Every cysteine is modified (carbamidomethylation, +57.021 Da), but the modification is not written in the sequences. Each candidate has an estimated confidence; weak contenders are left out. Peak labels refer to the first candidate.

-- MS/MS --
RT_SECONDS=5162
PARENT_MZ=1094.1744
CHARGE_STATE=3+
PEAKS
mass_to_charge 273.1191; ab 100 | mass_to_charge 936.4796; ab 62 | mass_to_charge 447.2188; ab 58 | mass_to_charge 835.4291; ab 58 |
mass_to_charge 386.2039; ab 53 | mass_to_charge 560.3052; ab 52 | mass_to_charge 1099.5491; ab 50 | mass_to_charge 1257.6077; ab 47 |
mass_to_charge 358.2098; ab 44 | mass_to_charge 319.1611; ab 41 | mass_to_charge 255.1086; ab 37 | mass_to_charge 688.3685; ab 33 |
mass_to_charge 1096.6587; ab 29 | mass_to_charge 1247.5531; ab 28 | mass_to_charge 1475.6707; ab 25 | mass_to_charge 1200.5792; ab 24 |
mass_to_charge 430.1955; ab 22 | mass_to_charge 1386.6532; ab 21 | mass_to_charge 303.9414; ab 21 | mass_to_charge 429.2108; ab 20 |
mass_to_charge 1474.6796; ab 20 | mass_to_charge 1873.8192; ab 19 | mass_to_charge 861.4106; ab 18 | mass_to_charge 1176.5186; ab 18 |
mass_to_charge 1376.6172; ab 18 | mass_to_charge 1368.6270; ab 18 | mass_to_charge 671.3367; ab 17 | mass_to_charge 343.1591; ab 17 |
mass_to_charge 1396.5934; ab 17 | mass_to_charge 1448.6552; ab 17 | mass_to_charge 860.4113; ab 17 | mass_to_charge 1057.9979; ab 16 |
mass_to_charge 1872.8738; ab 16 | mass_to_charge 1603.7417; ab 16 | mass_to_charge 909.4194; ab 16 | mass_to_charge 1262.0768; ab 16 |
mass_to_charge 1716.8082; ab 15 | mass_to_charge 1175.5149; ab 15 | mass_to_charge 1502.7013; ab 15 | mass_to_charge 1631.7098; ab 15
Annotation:
- 319.1611: y3 +DGK
- 447.2188: y4 +Q
- 560.3052: y5 +I
- 688.3685: y6 +Q
- 835.4291: y7 +F
- 936.4796: y8 +T
- 1099.5491: y9 +Y
- 1200.5792: y10 +T
- 1257.6077: y11 +G
- 1386.6532: y12 +E
- 1873.8192: y16
- 1057.9979: y18++ +KL
- 273.1191: b3 +NTG
- 386.2039: b4 +I
- 429.2108: y4-H2O
- 430.1955: y4-NH3
- 671.3367: y6-NH3
- 1368.6270: y12-H2O
- 255.1086: b3-H2O
- 358.2098: a4
Shortlist:
1) NTGIIEMFMEKLQDEDEGTYTFQIQDGK (very strong)
Formula: C142H218N34O51S2
Bonds covered: 14 of 27
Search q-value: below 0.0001
Protein match: Myomesin-1 (Myom1, Q62234)
Organism: Mus musculus

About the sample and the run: The analysed material came from Mus musculus. Digestion protease: trypsin. Acquisition: HCD on Q Exactive HF.